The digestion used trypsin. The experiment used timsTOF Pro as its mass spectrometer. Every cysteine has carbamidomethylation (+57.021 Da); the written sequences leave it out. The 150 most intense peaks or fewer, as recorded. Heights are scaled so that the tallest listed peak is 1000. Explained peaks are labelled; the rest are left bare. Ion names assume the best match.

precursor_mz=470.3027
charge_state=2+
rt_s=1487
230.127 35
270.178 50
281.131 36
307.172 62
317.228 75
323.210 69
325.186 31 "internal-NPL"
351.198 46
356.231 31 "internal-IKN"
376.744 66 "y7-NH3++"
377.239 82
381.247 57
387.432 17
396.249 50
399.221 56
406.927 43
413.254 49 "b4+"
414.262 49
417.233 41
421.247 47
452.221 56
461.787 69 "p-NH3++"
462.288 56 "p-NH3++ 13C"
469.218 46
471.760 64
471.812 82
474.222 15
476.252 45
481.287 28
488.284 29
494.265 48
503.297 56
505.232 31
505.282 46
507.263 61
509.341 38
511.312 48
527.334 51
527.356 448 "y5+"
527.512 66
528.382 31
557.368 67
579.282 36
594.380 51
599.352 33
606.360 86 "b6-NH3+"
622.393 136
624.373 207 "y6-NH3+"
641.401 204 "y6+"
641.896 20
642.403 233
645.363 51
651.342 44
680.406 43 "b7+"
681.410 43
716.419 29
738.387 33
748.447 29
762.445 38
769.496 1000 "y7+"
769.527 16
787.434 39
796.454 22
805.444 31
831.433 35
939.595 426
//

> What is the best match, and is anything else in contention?
GIKNPLGLK (98%)